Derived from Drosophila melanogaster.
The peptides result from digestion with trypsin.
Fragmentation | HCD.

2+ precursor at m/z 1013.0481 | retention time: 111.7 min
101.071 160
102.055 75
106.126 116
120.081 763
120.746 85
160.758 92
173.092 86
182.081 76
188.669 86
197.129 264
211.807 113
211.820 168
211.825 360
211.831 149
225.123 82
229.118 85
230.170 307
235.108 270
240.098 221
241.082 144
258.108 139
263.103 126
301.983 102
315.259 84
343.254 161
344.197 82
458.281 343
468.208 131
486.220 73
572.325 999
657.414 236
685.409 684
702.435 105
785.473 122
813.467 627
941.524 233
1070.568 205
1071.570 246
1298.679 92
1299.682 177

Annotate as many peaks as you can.
* 572.325 = b3
* 120.081 = immonium F
* 685.409 = b4
* 813.467 = b5
* 458.281 = b2
* 230.170 = tag ion
* 235.108 = internal DF-28
* 1071.570 = b7 isotope
* 657.414 = a4
* 941.524 = b6
* 240.098 = internal QE-18
* 1070.568 = b7
* 343.254 = b1
* 101.071 = immonium Q
* 258.108 = internal QE
* 263.103 = internal DF
* 785.473 = a5
* 1298.679 = b9
* 173.092 = internal TA
* 229.118 = internal ID
* 315.259 = a1
* 182.081 = y1
* 102.055 = immonium E
* 486.220 = internal QEID

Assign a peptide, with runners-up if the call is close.
[+229.1629]-LDNLQQEIDFLTALY
Est. probability: 0.90

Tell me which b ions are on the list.
b1, b2, b3, b4, b5, b6, b7 and b9.

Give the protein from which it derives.
Keratin, type II cytoskeletal 1 (KRT1, P04264, Homo sapiens), residues 305 to 319.